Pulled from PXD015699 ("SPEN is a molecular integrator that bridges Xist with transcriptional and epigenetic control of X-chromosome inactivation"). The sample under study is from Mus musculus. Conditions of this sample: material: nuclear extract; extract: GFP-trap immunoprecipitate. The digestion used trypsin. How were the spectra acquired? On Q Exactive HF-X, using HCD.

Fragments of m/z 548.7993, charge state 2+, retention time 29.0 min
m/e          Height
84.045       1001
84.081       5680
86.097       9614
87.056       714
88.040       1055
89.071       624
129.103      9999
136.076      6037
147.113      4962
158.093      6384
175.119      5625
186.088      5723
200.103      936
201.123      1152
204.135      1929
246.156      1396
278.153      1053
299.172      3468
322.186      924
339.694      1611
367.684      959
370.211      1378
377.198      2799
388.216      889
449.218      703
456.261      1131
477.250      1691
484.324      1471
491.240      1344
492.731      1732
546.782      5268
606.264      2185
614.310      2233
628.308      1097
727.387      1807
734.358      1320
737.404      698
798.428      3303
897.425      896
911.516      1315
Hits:
* NALALHAQMK, firm
Chemical formula: C47H81N15O13S; Theoretical neutral mass: 1095.5859 Da; Mass error: -1.7 ppm; Share of listed intensity explained: 61%; Taxon: Mus musculus; Neutral mass: 1095.584 Da
Assigned peaks: y1-H2O at 129.10 | immonium L/I at 86.10 | a2 at 158.09 | b2 at 186.09 | immonium K-NH3 at 84.08 | y1 at 147.11 | b3 at 299.17 | y7 at 798.43 | y5 at 614.31 | y6 at 727.39 | y4 at 477.25 | b4 at 370.21 | y8 at 911.52 | y8(2+) at 456.26 | y2 at 278.15 | immonium Q-NH3 at 84.05 | int. AQ at 200.10 | int. ALH at 322.19 | a1 at 87.06